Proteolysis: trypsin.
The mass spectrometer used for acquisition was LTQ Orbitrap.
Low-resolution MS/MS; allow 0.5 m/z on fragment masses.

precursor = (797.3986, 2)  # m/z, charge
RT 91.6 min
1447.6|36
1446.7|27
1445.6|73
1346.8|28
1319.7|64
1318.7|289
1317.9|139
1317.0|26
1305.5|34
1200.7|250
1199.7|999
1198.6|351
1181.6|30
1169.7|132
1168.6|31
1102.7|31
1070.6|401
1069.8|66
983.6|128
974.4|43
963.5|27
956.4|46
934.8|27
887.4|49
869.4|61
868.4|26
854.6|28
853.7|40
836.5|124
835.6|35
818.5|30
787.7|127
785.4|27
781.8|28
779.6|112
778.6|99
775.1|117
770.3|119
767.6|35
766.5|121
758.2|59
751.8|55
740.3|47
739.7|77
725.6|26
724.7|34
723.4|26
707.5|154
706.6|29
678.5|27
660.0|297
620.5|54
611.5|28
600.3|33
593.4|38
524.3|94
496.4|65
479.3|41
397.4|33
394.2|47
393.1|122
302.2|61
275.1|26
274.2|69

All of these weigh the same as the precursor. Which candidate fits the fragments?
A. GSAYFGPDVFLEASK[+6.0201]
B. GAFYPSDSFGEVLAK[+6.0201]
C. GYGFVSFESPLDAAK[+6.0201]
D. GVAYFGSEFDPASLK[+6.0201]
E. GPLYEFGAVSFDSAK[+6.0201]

C fits best.

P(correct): 0.99
Peak assignments:
- y6, 620.5
- y7, 707.5
- y8, 836.5
- y9, 983.6
- y10, 1070.6
- y11, 1169.7
- b5, 524.3
- b6, 611.5
- b8, 887.4
- b9, 974.4
- y8-H2O, 818.5
- b6-H2O, 593.4
- b8-H2O, 869.4
- a4, 397.4
- a5, 496.4